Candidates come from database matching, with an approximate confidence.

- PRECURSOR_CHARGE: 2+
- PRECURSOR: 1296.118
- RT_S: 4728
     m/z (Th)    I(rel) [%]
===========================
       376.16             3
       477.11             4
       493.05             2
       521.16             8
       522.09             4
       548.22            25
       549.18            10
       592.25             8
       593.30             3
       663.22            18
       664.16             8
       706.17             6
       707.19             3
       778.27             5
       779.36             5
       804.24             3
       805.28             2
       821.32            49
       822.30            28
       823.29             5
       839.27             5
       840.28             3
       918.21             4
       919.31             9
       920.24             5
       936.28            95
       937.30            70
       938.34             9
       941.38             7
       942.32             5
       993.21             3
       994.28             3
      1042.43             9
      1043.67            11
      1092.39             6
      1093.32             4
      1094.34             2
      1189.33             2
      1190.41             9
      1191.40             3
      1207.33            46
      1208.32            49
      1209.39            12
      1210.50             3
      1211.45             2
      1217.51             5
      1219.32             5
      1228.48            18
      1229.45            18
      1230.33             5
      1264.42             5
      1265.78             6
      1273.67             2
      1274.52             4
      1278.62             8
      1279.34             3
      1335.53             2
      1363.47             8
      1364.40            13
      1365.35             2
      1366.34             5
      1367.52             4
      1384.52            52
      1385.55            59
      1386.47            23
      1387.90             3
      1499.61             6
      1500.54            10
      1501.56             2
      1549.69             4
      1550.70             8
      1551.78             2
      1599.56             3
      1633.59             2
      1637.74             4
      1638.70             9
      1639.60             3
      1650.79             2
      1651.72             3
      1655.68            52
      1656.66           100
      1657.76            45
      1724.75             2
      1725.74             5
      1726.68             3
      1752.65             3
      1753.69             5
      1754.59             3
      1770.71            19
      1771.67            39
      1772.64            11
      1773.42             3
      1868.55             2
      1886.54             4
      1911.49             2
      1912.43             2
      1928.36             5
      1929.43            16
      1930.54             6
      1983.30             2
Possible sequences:
  (+229.16)-QYANDN(+0.98)GVDGVWTYDDATK(+229.16) (confidence 0.98)
Modifications: a TMT 6/10/11-plex tag on the N-terminus, deamidation on N6 and a TMT 6/10/11-plex tag on K19 | Formula: C108[13C]8H169N25[15N]2O40 | Monoisotopic mass: 2590.2229 Da | Matched intensity: 54% | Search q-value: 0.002 | Protein: Immunoglobulin G-binding protein G (spg, P06654) | Protein's organism: Streptococcus sp. | Observed mass: 2590.221 Da | Residues whose order the peaks leave open: Q1-Y2
Peak labels:
* 376.16 = y1
* 477.11 = y2
* 521.16 = b2
* 548.22 = y3
* 549.18 = y3 13C
* 592.25 = b3
* 593.30 = b3 13C
* 663.22 = y4
* 664.16 = y4 13C
* 706.17 = b4
* 707.19 = b4 13C
* 778.27 = y5
* 804.24 = b5-17
* 805.28 = b5-17 13C
* 821.32 = b5
* 822.30 = b5 13C
* 918.21 = b6-18
* 919.31 = b6-17
* 920.24 = b6-17 13C
* 936.28 = b6
* 937.30 = b6 13C
* 941.38 = y6
* 942.32 = y6 13C
* 993.21 = b7
* 1042.43 = y7
* 1092.39 = b8
* 1093.32 = b8 13C
* 1189.33 = b9-18
* 1190.41 = b9-17
* 1191.40 = b9-17 13C
* 1207.33 = b9
* 1228.48 = y8
* 1264.42 = b10
* 1335.53 = a11
* 1363.47 = b11
* 1384.52 = y10
* 1499.61 = y11
* 1549.69 = b12
* 1633.59 = b13-17
* 1637.74 = y13-18
* 1638.70 = y13-17
* 1639.60 = y13-17 13C
* 1655.68 = y13
* 1752.65 = y14-18
* 1753.69 = y14-17
* 1754.59 = y14-17 13C
* 1770.71 = y14

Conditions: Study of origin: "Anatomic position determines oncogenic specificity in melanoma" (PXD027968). The sample derives from Homo sapiens. Conditions of this sample: strain: WM3918; material: melanoma cells; genotype: CRKL overexpression; extract: anti-V5 immunoprecipitation; multiplexed groups: V5-tagged CRKL bait (6 replicates) and untagged CRKL control (5 replicates). The digest was prepared with trypsin. The instrument in this experiment was Orbitrap Fusion Lumos; ions were fragmented by CID. Fragment tolerance: 0.5 m/z.